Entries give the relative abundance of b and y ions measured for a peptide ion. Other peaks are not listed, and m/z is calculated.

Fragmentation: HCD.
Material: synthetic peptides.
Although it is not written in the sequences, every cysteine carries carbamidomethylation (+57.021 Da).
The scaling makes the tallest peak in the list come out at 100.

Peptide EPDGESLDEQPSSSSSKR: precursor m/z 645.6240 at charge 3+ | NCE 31
175.119|9.1 = y1
227.103|4.7 = b2
326.175|5.8 = y6 2+
399.151|13.2 = b4
418.217|63.9 = y8 2+
477.278|8.3 = y4
546.768|5.3 = y10 2+
564.310|11.5 = y5
604.281|8.5 = y11 2+
651.342|23.0 = y6
660.823|8.4 = y12 2+
704.339|28.2 = y13 2+
738.374|19.7 = y7
768.860|4.9 = y14 2+
797.371|21.1 = y15 2+
835.427|100.0 = y8
843.337|19.8 = b8
854.885|17.7 = y16 2+
903.411|9.9 = y17 2+
963.485|4.6 = y9
1100.438|4.5 = b10

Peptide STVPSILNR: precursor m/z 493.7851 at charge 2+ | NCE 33
175.119|4.2 = y1
189.087|11.0 = b2
258.169|0.1 = y4 2+
288.155|0.4 = b3
289.162|1.9 = y2
350.211|33.5 = y6 2+
399.745|1.5 = y7 2+
402.246|6.9 = y3
515.330|8.5 = y4
602.362|23.1 = y5
699.415|100.0 = y6
798.483|6.3 = y7

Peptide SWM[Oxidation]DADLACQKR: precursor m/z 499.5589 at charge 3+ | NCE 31
175.119|37.7 = y1
274.119|34.4 = b2
296.155|6.5 = y4 2+
331.674|7.2 = y5 2+
388.216|34.4 = y6 2+
431.272|8.4 = y3
445.729|19.9 = y7 2+
481.248|42.1 = y8 2+
538.761|54.6 = y9 2+
591.303|50.5 = y4
612.279|100.0 = y10 2+
662.340|66.8 = y5
775.424|28.4 = y6
890.451|34.4 = y7
961.488|18.4 = y8
1076.515|5.9 = y9

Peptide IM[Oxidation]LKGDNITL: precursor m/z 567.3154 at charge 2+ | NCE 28
132.102|22.0 = y1
233.150|100.0 = y2
261.127|17.8 = b2
374.211|7.3 = b3
394.702|11.7 = b7 2+
451.244|15.5 = b8 2+
501.768|39.3 = b9 2+
510.773|4.2 = y9 2+
674.354|5.9 = b6
760.420|5.4 = y7
788.397|54.0 = b7
873.504|21.5 = y8
901.481|59.0 = b8
1002.529|11.2 = b9
1020.539|6.6 = y9

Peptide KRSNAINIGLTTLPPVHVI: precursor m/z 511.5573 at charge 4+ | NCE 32
132.102|3.2 = y1
143.105|0.2 = b2 2+
231.170|3.2 = y2
243.643|0.2 = b4 2+
279.161|0.5 = b5 2+
282.679|1.7 = y5 2+
285.203|0.5 = b2
318.854|2.6 = b9 3+
331.205|61.6 = y6 2+
335.703|2.5 = b6 2+
356.549|0.3 = b10 3+
368.229|14.1 = y3
387.747|1.1 = y7 2+
390.231|1.1 = b11 3+
392.725|9.3 = b7 2+
449.267|9.2 = b8 2+
467.298|1.9 = y4
477.778|35.3 = b9 2+
486.278|1.2 = b4
526.310|1.6 = b15 3+
534.320|21.4 = b10 2+
557.315|3.9 = b5
564.350|19.4 = y5
584.844|10.6 = b11 2+
635.367|13.8 = b12 2+
661.403|100.0 = y6
670.399|5.7 = b6
691.909|2.0 = b13 2+
774.487|1.6 = y7
784.442|5.0 = b7
875.535|0.5 = y8
897.526|3.2 = b8
954.548|5.0 = b9
956.560|0.7 = b18 2+
1067.632|2.2 = b10

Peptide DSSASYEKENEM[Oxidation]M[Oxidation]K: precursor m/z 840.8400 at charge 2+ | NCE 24
147.113|8.3 = y1
203.066|8.8 = b2
290.098|8.1 = b3
294.148|22.5 = y2
441.184|20.9 = y3
448.167|15.2 = b5
570.226|15.3 = y4
660.776|32.0 = y10 2+
684.269|19.7 = y5
696.294|24.9 = y11 2+
739.811|38.1 = y12 2+
783.327|100.0 = y13 2+
813.312|21.6 = y6
941.407|34.6 = y7
997.411|13.3 = b9
1070.449|31.9 = y8
1233.513|20.2 = y9
1240.496|23.5 = b11
1320.545|23.3 = y10
1387.532|12.8 = b12

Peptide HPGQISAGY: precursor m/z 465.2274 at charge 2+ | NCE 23
182.081|86.5 = y1
235.119|10.3 = b2
239.103|94.2 = y2
310.140|17.8 = y3
310.661|7.8 = b6 2+
346.180|4.2 = b7 2+
374.690|17.6 = b8 2+
397.172|11.2 = y4
420.199|5.7 = b4
510.256|2.7 = y5
533.283|21.0 = b5
620.315|31.1 = b6
691.352|80.9 = b7
748.374|100.0 = b8

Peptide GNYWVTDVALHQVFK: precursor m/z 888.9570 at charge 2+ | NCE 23
147.113|10.7 = y1
172.072|7.1 = b2
294.181|23.0 = y2
335.135|32.5 = b3
393.250|8.3 = y3
521.214|37.3 = b4
521.308|18.6 = y4
620.283|37.6 = b5
628.854|9.0 = y11 2+
658.367|27.7 = y5
721.330|7.5 = b6
721.893|55.7 = y12 2+
771.451|18.2 = y6
803.425|36.1 = y13 2+
815.904|7.1 = b14 2+
836.357|8.9 = b7
842.488|38.3 = y7
935.426|12.3 = b8
941.557|25.3 = y8
1006.463|6.4 = b9
1056.584|27.8 = y9
1119.547|6.2 = b10
1157.631|100.0 = y10
1256.700|43.0 = y11
1442.779|13.3 = y12
1483.733|8.1 = b13
1630.801|4.5 = b14

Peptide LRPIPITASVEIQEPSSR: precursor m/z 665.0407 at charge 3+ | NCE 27
175.119|22.6 = y1
289.195|12.4 = b5 2+
396.261|20.3 = b7 2+
408.714|6.6 = y7 2+
431.779|12.2 = b8 2+
446.236|91.1 = y4
475.295|23.6 = b9 2+
480.329|25.0 = b4
522.770|10.1 = y9 2+
524.829|7.3 = b10 2+
575.278|57.9 = y5
589.351|57.1 = b11 2+
645.893|12.0 = b12 2+
690.466|30.0 = b6
703.337|100.0 = y6
791.514|18.1 = b7
816.421|66.9 = y7
862.551|23.1 = b8
945.464|86.6 = y8
949.583|22.5 = b9
1044.532|17.0 = y9
1048.651|19.4 = b10
1131.564|16.7 = y10
1177.694|41.8 = b11
1202.601|8.3 = y11

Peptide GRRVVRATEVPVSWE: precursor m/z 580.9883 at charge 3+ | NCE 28
148.060|100.0 = y1
334.140|36.8 = y2
421.172|11.8 = y3
513.302|16.8 = b9 2+
562.836|36.8 = b10 2+
617.293|8.0 = y5
660.897|92.8 = b12 2+
704.413|33.0 = b13 2+
797.452|52.9 = b14 2+

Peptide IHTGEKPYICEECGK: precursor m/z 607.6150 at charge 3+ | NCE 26
147.113|6.7 = y1
251.150|40.6 = b2
352.198|7.7 = b3
538.262|5.4 = b5
578.244|11.3 = y9 2+
735.324|14.1 = y12 2+
782.281|13.4 = y6
785.847|100.0 = y13 2+
854.377|7.6 = y14 2+
1155.481|8.7 = y9

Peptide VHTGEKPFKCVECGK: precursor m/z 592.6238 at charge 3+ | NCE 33
147.113|22.1 = y1
204.134|26.2 = y2
237.135|100.0 = b2
338.182|7.9 = b3
364.165|36.2 = y3
440.704|6.3 = y7 2+
493.208|14.4 = y4
514.239|5.5 = y8 2+
524.246|5.4 = b5
562.765|9.0 = y9 2+
626.812|17.9 = y10 2+
719.844|23.9 = y12 2+
752.307|29.3 = y6
770.368|93.5 = y13 2+
838.898|8.6 = y14 2+
880.402|11.8 = y7
1027.470|6.9 = y8
1124.523|36.4 = y9

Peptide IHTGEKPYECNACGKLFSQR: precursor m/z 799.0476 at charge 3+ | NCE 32
175.119|7.9 = y1
251.150|100.0 = b2
352.198|18.5 = b3
537.278|22.4 = y4
650.362|20.0 = y5
735.335|19.9 = y12 2+
778.457|8.1 = y6
835.478|25.3 = y7
865.393|24.1 = y14 2+
929.440|12.1 = y15 2+
929.932|17.7 = b16 2+
995.509|23.0 = y8
1066.546|10.2 = y9
1072.996|48.2 = y18 2+
1180.589|7.8 = y10
1340.620|9.2 = y11